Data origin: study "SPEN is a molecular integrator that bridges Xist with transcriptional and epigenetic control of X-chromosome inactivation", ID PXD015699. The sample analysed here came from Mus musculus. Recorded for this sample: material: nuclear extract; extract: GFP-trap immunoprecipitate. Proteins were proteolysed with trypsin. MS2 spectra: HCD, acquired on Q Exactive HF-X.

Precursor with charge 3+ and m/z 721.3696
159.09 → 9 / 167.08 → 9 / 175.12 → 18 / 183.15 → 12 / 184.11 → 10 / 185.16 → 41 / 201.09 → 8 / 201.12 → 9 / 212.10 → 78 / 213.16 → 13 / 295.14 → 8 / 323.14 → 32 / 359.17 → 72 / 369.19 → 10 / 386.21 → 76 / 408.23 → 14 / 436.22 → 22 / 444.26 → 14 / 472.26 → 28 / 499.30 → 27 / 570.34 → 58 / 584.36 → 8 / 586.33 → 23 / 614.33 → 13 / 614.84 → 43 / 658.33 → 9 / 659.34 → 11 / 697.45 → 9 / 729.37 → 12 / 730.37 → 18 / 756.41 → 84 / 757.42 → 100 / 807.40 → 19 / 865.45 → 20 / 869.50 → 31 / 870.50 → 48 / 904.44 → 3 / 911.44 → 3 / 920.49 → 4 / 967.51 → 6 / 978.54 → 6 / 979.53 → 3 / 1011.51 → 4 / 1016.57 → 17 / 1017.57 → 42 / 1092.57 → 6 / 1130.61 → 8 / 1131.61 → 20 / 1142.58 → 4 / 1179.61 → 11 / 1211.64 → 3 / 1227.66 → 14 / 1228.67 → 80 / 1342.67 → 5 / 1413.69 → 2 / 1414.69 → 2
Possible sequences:
#1 [Gln->pyro-Glu]-QNPLLAEAYSNLGNVYKER (0.90)
PTMs: cyclisation to pyroglutamate on the N-terminus; Monoisotopic mass: 2161.0804 Da; Matched intensity: 13%; Cleavages seen: 9 of 18; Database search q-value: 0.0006; Neutral mass: 2161.087 Da; Order taken from the database: Q1-P3, A6-A8, G13-E18
Assignments: 323.14 = b3+, 436.22 = b4+, 865.45 = y7+, 807.40 = y14++, 175.12 = y1+, 408.23 = a4+, 1179.61 = y10+, 295.14 = a3+, 978.54 = y8+, 1092.57 = y9+, 1342.67 = y11+, 920.49 = y16++
Apparently also in the isolation window: LVPNFLWAIPNR [z=2] - 213.16 = b2+, 386.21 = y3+, 499.30 = y4+, 570.34 = y5+, 756.41 = y6+, 869.50 = y7+, 1016.57 = y8+, 1130.61 = y9+, 1227.66 = y10+